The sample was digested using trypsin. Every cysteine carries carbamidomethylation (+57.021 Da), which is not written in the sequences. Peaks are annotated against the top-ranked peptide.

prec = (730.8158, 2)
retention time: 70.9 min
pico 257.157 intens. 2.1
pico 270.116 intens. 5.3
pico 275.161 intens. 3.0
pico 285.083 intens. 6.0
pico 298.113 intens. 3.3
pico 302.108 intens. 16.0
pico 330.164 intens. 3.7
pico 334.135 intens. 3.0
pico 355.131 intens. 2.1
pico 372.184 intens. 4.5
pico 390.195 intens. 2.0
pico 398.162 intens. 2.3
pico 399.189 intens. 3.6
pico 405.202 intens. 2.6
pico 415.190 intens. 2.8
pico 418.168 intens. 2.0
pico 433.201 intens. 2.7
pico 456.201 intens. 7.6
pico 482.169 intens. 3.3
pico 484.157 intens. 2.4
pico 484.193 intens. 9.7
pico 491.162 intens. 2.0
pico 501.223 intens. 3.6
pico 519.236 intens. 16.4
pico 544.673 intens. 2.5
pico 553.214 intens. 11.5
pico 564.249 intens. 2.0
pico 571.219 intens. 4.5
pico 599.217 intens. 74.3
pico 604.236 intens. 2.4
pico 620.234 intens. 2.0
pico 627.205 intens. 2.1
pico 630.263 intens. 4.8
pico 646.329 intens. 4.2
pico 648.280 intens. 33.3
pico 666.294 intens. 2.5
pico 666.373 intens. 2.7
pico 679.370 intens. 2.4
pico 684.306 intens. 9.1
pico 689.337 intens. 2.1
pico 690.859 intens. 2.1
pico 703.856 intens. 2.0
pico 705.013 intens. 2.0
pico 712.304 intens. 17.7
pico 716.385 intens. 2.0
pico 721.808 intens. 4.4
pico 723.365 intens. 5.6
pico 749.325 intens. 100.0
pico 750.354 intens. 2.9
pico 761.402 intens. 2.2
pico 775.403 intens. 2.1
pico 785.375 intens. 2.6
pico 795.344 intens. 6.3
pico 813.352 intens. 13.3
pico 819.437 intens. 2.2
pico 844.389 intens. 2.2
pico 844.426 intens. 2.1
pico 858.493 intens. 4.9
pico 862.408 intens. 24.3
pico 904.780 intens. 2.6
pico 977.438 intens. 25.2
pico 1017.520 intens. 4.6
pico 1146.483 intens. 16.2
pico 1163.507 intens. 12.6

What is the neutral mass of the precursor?
It is 1459.617 Da, since (m/z − 1.00728) × 2 gives that value.

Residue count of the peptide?
11 residues long.

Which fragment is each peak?
- y3, 390.195
- y4, 519.236
- y5, 648.280
- y6, 749.325
- y7, 862.408
- y8, 977.438
- y9, 1163.507
- b2, 298.113
- b3, 484.193
- b4, 599.217
- b5, 712.304
- b6, 813.352
- y2-H2O, 257.157
- y3-H2O, 372.184
- y4-H2O, 501.223
- y5-H2O, 630.263
- y7-H2O, 844.389
- y9-NH3, 1146.483
- y10-H2O 2+, 666.294
- b6-H2O, 795.344
- a3, 456.201
- a5, 684.306
- prec-H2O 2+, 721.808
- internal-DIT, 330.164

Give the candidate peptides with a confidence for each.
* [-17.0265]-QWWDITEEDQK (firm)